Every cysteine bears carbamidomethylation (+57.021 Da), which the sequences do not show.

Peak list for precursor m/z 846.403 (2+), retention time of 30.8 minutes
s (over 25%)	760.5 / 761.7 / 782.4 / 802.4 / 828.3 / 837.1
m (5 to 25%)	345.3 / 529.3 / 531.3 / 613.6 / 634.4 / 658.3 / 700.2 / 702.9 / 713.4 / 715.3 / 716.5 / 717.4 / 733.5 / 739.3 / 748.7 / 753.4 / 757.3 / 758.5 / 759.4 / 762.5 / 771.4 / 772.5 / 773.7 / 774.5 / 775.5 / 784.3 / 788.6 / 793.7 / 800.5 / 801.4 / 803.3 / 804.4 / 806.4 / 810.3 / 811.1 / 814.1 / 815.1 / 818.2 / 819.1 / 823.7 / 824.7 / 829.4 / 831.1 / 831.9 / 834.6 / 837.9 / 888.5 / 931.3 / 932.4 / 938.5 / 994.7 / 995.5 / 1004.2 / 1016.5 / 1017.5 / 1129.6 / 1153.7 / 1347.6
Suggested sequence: GTDSSDIEENLSVTPK
Match probability: 0.70
Precursor neutral mass: 1690.791 Da
Assignments:
345.3,y3+
531.3,y5+
658.3,b7-H2O+
758.5,y7+
818.2,y15++
837.1,p-H2O++
1016.5,y9+
1017.5,y9+ isotope
1129.6,y10+
1347.6,b13+

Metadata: MS/MS on Orbitrap Fusion ETD, fragmentation by CID. Fragment tolerance: 0.5 m/z. The peptides are synthetic standards.